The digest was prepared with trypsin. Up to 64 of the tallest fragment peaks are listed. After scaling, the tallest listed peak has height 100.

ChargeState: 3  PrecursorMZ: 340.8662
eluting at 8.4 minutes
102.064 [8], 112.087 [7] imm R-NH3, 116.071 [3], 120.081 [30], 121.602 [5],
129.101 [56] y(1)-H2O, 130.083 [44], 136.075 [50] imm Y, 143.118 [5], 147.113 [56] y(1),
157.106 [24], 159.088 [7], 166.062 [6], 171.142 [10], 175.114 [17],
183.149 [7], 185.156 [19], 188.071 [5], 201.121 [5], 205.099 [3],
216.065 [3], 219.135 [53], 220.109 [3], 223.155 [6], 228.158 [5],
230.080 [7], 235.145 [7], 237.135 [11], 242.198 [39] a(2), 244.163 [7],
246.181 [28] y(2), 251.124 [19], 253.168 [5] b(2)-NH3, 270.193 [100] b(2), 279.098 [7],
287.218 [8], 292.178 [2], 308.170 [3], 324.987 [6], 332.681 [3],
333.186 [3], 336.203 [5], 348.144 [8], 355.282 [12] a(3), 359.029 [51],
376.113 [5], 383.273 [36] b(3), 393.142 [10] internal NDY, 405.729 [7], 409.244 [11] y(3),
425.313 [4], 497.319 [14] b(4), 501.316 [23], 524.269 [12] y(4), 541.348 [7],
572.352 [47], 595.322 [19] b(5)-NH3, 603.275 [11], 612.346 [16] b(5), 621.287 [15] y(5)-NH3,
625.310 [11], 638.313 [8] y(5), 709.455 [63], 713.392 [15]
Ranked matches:
1. RLINDYVK, 99%
Precursor error: +0.4 ppm
Share of listed intensity explained: 45%
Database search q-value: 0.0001
Stretches of unproven order: R1-L2